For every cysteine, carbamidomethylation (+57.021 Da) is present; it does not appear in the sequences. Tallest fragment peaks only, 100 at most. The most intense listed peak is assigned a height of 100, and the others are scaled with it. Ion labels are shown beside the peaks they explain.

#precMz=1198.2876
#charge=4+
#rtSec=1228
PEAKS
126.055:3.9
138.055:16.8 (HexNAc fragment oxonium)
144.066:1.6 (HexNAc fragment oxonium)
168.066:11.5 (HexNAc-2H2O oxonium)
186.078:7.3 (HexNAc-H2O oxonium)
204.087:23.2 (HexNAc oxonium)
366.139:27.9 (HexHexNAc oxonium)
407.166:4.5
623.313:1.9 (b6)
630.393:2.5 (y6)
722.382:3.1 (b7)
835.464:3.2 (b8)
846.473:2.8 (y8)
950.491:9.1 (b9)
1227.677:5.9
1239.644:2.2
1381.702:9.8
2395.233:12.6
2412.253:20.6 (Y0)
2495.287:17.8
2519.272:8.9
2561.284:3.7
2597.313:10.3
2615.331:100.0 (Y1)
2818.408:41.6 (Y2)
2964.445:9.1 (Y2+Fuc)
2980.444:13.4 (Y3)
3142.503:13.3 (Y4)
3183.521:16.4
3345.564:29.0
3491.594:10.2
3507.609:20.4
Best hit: HGESVLVLDKCTNLSEGVLSVR plus an N-glycan near 2378 Da; its composition is open (strong)

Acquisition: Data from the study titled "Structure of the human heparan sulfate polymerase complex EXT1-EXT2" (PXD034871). The sample derives from Homo sapiens. Sample conditions: strain: FreeStyle 293-F; material: purified recombinant protein complex (EXT1-EXT2); genotype: co-expression of N-terminally truncated EXT1 and EXT2 (His-tagged, secreted); extract: in-gel trypsin digest. Proteolysis was carried out with trypsin. Acquisition instrument: Q Exactive.